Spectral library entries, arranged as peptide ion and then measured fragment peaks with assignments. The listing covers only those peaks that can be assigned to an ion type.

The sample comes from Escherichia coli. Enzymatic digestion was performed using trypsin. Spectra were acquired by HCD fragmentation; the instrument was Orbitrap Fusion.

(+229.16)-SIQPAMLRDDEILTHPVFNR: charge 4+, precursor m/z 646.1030
110.071	48	immonium H
120.080	8	immonium F
169.133	10	internal PV-CO
175.118	9	y1
197.128	9	internal PV
211.118	3	internal TH-CO
239.113	4	internal TH
272.135	3	y2-NH3
316.679	19	y5^2
317.208	6	b1
385.208	7	y6^2
419.203	4	y3-NH3
430.292	9	b2
436.229	17	y3
535.298	15	y4
558.350	19	b3
615.324	8	y5-NH3
621.348	4	b9^2
632.350	100	y5
641.847	3	p-NH3^4
678.863	21	b10^2
726.438	3	b5
743.384	53	b11^2
769.409	10	y6
799.926	39	b12^2
856.468	30	b13^2
870.456	6	y7
897.986	37	b14-H2O^2
906.992	21	b14^2
975.522	3	b15^2
1012.520	4	y17^2
Conf.: 0.99

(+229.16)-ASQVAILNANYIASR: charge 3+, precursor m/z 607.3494
136.075	5	immonium Y
158.092	5	y1-NH3
175.119	11	y1
186.087	6	internal NA
228.134	5	internal QV
245.124	2	y2-NH3
250.118	3	internal NY-CO
262.150	5	y2
278.113	3	internal NY
299.171	2	internal QVA
300.130	3	internal NAN
316.161	4	y3-NH3
333.188	9	y3
349.150	3	internal ANY
391.197	3	internal NYI
446.272	14	y4
463.193	4	internal NANY
609.335	11	y5
615.372	54	b4
686.409	100	b5
706.351	2	y6-NH3
723.377	21	y6
794.414	21	y7
799.493	37	b6
891.430	10	y8-NH3
908.457	50	y8
912.576	5	b7
1004.514	10	y9-NH3
1021.540	26	y9
1117.598	3	y10-NH3
1134.624	9	y10
1188.633	2	y11-NH3
1205.660	3	y11
Conf.: 0.99

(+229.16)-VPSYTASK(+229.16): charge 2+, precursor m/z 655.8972
136.076	2	immonium Y
157.097	2	internal PS-CO
167.081	1	internal PS-H2O
185.092	4	internal PS
301.250	62	a1
329.245	64	b1
330.145	3	internal PSY-H2O
348.155	2	internal PSY
376.282	12	y1
426.298	1	b2
463.314	18	y2
491.777	3	y7^2
513.330	3	b3
534.351	16	y3
617.388	1	y4-H2O
635.398	16	y4
646.890	2	p-H2O^2
648.398	2	a4
676.392	3	b4
777.440	3	b5
798.461	9	y5
848.477	3	b6
867.482	1	y6-H2O
885.493	10	y6
935.508	2	b7
964.535	7	y7-H2O
982.544	100	y7
Conf.: 0.99

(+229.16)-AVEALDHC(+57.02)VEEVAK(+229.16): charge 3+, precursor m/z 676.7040
110.071	38	immonium H
133.043	4	immonium C(cam)
225.098	5	internal DH-CO
229.118	4	internal VE
232.111	11	internal C(+57.02)V-CO
253.093	5	internal DH
260.106	4	internal C(+57.02)V
273.218	4	a1
298.096	6	internal HC(+57.02)
301.213	9	b1
376.282	34	y1
400.282	8	b2
447.318	48	y2
483.269	42	b7^2
529.324	18	b3
546.387	31	y3
554.279	4	b8-H2O^2
563.284	45	b8^2
600.361	25	b4
600.818	5	y8^2
612.818	13	b9^2
657.419	4	y4-H2O
670.699	6	p-H2O^3
713.445	16	b5
741.861	20	b11^2
786.462	9	y5-H2O
791.395	4	b12^2
804.472	50	y5
828.471	100	b6
903.539	28	y6
937.535	4	a7
965.530	8	b7
1063.569	17	y7
Conf.: 0.99

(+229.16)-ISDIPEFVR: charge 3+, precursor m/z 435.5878
120.081	18	immonium F
158.092	8	y1-NH3
175.119	45	y1
199.107	31	internal PE-CO
219.149	13	internal FV-CO
227.102	37	internal PE
247.144	8	internal FV
249.123	11	internal EF-CO
257.160	16	y2-NH3
259.108	4	internal EF-H2O
274.187	12	y2
277.118	16	internal EF
315.173	4	y5-H2O^2
324.179	28	y5^2
374.170	24	internal PEF
376.186	6	internal EFV
404.228	11	y3-NH3
421.255	66	y3
473.237	4	y8-NH3^2
532.287	16	y4-H2O
533.269	4	y4-NH3
550.297	86	y4
630.325	9	y5-NH3
647.349	100	y5
658.402	15	b4
Conf.: 0.99